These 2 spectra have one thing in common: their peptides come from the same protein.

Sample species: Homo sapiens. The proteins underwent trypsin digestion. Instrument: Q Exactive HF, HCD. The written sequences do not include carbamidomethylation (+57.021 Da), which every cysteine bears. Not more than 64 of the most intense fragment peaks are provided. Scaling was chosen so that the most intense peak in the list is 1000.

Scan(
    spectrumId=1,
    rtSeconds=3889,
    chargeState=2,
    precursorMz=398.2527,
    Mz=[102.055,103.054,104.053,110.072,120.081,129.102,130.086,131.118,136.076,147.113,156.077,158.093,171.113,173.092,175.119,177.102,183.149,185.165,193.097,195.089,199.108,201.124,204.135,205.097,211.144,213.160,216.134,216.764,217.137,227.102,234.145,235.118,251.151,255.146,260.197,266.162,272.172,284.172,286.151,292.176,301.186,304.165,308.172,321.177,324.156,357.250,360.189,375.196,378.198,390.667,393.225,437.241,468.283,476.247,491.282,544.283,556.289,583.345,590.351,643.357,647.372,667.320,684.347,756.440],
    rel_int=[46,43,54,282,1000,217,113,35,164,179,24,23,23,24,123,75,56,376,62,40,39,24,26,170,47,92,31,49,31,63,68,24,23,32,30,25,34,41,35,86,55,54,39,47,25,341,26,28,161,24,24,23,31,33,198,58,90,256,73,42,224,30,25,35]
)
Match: IVPEPLK
Certainty: probable
Identified fragments: 147.113 y1; 260.197 y2; 357.250 y3; 583.345 y5; 292.176 y5^2; 213.160 b2; 129.102 y1-H2O; 130.086 y1-NH3; 468.283 y4-H2O; 185.165 a2; 324.156 int(PEP); 437.241 int(PEPL); 102.055 Imm-E
Likely co-fragmented peptide: FGVLGSSK [z=2] - 205.097 b2; 234.145 y2; 304.165 b3; 321.177 y3; 378.198 y4; 491.282 y5; 590.351 y6; 647.372 y7

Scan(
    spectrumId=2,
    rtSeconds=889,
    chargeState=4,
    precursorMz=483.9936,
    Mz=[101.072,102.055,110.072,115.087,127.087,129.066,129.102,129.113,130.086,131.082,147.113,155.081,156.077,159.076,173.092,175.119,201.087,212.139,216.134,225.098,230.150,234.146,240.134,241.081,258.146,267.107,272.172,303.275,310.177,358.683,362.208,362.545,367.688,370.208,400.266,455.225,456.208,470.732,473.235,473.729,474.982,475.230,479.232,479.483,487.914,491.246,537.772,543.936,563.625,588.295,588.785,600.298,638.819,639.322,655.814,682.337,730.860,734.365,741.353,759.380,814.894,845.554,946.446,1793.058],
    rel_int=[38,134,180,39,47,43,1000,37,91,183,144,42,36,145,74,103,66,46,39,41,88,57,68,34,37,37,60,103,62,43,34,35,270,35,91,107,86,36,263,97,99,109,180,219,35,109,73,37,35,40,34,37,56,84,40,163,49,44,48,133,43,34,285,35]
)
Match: KSAEGPSTTKPDDKEQSK
Certainty: secure
Identified fragments: 147.113 y1; 234.146 y2; 362.208 y3; 491.246 y4; 310.177 y5^2; 734.365 y6; 367.688 y6^2; 946.446 y8; 473.729 y8^2; 537.772 y9^2; 588.295 y10^2; 638.819 y11^2; 682.337 y12^2; 455.225 y12^3; 730.860 y13^2; 759.380 y14^2; 216.134 b2; 473.235 b5; 600.298 b12^2; 129.102 y1-H2O; 130.086 y1-NH3; 173.092 y3-NH3^2; 358.683 y6-H2O^2; 814.894 y15-H2O^2; 456.208 b5-NH3; 639.322 b7-H2O; 741.353 b8-NH3; 479.483 prec-H2O^4; 127.087 int(GP-CO); 131.082 int(SA-CO); 155.081 int(GP); 159.076 int(SA); 201.087 int(AE); 212.139 int(TK-H2O); 230.150 int(TK); 240.134 int(KE-H2O); 258.146 int(KE); 101.072 Imm-Q; 102.055 Imm-E

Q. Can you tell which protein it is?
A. Microtubule-associated protein 6 (MAP6, Q96JE9).

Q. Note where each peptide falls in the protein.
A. KSAEGPSTTKPDDKEQSK (411-428), IVPEPLK (741-747).

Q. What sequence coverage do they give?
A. 25 of 813 residues covered (3%).